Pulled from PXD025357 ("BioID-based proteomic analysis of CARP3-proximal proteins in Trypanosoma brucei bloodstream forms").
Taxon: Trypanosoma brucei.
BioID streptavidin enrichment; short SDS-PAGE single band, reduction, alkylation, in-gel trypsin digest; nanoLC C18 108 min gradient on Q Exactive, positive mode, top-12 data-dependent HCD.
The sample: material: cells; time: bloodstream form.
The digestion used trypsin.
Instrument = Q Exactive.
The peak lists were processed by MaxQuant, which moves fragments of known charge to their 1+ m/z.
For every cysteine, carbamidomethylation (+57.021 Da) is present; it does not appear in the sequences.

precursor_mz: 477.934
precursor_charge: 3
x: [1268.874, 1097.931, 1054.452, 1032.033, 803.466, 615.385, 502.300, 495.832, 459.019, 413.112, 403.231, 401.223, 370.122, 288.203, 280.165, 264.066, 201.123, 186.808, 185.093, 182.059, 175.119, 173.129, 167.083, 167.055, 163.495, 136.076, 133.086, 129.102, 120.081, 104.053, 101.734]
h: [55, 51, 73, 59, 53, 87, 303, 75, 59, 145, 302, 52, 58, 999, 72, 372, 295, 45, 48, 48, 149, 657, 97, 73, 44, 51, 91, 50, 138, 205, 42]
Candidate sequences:
1. SLMPSLSTLVN[+0.9840]LR [very strong, 99%]
Share of listed intensity explained: 66% | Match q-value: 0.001 | Taxon: Trypanosoma brucei | Neutral mass: 1430.780 Da
Assignments: 175.119 = y(1); 288.203 = y(2); 403.231 = y(3); 502.300 = y(4); 615.385 = y(5); 803.466 = y(7); 201.123 = b(2); 173.129 = a(2); 167.083 = internal PS-H2O; 185.093 = internal PS; 104.053 = imm. M